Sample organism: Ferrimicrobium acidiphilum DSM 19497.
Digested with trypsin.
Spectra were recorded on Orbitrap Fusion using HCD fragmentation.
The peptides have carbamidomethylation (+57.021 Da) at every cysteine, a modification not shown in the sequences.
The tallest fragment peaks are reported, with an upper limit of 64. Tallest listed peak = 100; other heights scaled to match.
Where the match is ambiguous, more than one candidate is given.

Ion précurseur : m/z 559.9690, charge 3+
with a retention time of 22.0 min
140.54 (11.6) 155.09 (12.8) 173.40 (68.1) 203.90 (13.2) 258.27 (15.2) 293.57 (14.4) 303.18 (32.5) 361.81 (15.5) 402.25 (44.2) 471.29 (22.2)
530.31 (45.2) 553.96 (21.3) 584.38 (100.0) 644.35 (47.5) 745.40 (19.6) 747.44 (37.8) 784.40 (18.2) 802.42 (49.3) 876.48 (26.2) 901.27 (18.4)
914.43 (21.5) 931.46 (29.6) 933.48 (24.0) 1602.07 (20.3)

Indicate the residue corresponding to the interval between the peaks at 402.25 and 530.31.
The distance between the peaks is 128.06, which fits the residue mass of glutamine (Q), 128.06.

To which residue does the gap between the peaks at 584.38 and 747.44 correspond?
Observed difference: 163.06. Matching residue: tyrosine (Y). Residue mass: 163.06.

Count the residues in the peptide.
Length: 14 residues.

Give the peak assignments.
- 303.18: y(2) +QR
- 402.25: y(3) +V
- 530.31: y(4) +Q
- 644.35: y(5) +N
- 745.40: y(6) +T
- 802.42: y(7) +G
- 931.46: y(8) +E
- 471.29: b(4)
- 584.38: b(5) +I
- 747.44: b(6) +Y
- 876.48: b(7) +E
- 914.43: y(8)-NH3
- 553.96: p-H2O+++

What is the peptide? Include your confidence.
* KITQIYEGTNQVQR - 99%

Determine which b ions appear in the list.
b4, b5, b6 and b7.

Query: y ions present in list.
y2, y3, y4, y5, y6, y7 and y8.

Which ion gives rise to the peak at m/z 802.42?
The identity of the m/z 802.42 peak is y(7): the last 7 residues (GTNQVQR), charge 1+.

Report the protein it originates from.
Acyl-CoA dehydrogenase (acdA3, A0A0D8FWK1), residues 378 to 391.